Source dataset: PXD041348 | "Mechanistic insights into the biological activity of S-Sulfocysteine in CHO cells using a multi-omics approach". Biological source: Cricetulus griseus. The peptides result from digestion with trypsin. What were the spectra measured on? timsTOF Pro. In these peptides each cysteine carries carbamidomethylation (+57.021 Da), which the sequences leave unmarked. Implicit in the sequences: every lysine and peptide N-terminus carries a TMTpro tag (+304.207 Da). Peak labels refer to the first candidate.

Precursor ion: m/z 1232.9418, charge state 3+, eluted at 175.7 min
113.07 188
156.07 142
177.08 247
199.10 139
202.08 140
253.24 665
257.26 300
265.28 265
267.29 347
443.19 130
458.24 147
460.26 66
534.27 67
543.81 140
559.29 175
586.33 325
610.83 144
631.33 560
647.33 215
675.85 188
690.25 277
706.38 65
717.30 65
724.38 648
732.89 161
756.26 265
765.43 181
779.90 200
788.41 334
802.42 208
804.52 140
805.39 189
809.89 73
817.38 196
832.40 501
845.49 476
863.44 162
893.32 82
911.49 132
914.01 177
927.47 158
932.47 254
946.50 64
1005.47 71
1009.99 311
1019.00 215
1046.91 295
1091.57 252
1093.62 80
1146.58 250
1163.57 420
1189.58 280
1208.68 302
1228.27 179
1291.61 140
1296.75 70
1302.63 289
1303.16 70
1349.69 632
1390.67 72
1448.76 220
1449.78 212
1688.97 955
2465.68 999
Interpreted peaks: 534.27 [y(4)], 631.33 [y(5)], 832.40 [y(7)], 1163.57 [y(10)], 1291.61 [y(11)], 1390.67 [y(12)], 927.47 [y(8)-H2O]
Best hit: QLLSNPEMMVQIMENPFVQSMLSNPDLMR [60%]
Precursor neutral mass: 3695.804 Da